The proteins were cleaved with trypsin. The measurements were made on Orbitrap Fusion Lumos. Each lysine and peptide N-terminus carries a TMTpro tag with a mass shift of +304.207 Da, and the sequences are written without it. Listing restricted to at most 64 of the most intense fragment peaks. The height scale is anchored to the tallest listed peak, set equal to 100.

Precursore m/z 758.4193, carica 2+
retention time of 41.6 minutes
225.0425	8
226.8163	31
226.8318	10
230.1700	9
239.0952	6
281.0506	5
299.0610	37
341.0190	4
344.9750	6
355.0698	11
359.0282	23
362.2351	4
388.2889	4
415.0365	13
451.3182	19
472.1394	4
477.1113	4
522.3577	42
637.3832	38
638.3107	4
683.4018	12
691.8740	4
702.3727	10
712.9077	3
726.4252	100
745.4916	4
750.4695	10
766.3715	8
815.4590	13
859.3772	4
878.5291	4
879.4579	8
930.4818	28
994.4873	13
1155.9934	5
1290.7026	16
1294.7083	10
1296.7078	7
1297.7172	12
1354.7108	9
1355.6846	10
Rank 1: GM(+15.99)EGAIN(+0.98)AK 99%
Mods: oxidation on M2 and deamidation on N7
Calculated monoisotopic mass: 1514.8260 Da
Mass error: -1.3 ppm
Intensity explained: 53%
Cleavages seen: 6 of 8
Observed mass: 1514.824 Da
Stretches of unproven order: M2-E3, G4-A5
Peak annotations:
ion	m/z
b1	362.2351
y1	451.3182
y2	522.3577
y3	637.3832
b3	638.3107
b5-64	702.3727
precursor-64^2+	726.4252
y4	750.4695
b5	766.3715
b6-64	815.4590
y6	878.5291
b6	879.4579
b7-64	930.4818
b7	994.4873